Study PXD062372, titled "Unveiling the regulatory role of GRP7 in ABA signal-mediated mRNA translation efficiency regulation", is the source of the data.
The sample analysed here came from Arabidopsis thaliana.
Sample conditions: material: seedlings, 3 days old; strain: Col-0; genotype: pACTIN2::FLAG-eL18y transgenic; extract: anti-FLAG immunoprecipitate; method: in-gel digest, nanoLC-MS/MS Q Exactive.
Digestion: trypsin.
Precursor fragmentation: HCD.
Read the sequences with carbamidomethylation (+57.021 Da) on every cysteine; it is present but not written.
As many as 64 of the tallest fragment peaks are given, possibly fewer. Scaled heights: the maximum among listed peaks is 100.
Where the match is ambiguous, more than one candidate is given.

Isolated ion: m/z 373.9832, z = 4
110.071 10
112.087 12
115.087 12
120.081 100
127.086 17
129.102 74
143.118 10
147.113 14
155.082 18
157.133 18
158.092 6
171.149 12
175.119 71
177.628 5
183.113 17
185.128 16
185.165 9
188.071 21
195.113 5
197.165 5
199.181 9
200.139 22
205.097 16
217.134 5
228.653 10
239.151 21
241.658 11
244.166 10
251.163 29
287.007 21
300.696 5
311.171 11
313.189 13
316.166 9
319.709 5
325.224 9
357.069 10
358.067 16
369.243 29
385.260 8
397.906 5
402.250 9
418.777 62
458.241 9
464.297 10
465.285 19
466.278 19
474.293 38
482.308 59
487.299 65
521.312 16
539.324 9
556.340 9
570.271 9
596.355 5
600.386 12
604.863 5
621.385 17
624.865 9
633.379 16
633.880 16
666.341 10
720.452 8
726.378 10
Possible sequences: {"VKGPFQVVRPPLR": "confident"}
Theoretical neutral mass: 1491.9038 Da; Mass error: -0.1 ppm; Share of listed intensity explained: 49%; Bonds covered: 10 of 12; Neutral mass: 1491.904 Da; Order not fixed by the main ion series: F5-Q6, P11-L12
Peaks accounted for:
175.119: y1
385.260: y3
482.308: y4
241.658: y4++
319.709: y5++
369.243: y6++
418.777: y7++
556.340: y9++
604.863: y10++
633.379: y11++
465.285: y12+++
158.092: y1-NH3
464.297: y4-H2O
621.385: y5-NH3
720.452: y6-NH3
474.293: y8-NH3++
596.355: y10-NH3++
624.865: y11-NH3++
183.113: b4-NH3++
127.086: internal GP-CO
155.082: internal GP
195.113: internal PP
112.087: imm. R-NH3
120.081: imm. F
633.880: y11++ iso1